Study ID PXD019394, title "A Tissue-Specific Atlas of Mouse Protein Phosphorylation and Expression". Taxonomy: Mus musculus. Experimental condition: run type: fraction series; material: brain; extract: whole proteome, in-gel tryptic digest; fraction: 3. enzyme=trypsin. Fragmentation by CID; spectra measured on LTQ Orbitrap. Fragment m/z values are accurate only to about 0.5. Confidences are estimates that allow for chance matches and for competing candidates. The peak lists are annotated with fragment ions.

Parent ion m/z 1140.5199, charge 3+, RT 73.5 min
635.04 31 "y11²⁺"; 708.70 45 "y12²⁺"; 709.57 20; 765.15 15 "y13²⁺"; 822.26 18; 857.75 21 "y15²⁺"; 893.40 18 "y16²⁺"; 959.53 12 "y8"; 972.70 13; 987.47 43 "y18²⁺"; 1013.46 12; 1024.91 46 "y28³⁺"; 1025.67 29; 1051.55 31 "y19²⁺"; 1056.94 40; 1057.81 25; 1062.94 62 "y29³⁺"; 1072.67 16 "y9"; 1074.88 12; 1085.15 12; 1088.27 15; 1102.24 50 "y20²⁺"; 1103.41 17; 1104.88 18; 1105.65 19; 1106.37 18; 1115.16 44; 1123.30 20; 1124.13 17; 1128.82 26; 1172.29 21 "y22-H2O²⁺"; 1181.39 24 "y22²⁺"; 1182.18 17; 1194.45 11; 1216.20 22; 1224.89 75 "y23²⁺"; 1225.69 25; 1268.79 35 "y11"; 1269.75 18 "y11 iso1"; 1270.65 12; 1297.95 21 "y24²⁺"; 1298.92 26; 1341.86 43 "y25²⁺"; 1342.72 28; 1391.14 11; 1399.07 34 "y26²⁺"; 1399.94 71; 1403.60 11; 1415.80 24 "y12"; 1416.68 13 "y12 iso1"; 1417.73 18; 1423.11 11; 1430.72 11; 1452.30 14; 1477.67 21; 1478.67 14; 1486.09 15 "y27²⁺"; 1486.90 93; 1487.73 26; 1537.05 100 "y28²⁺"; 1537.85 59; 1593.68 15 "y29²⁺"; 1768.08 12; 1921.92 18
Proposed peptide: AYITC(+71.04)DSFSSATESTAANIFPVLEDHTSENK (75%)
Observed mass: 3418.538 Da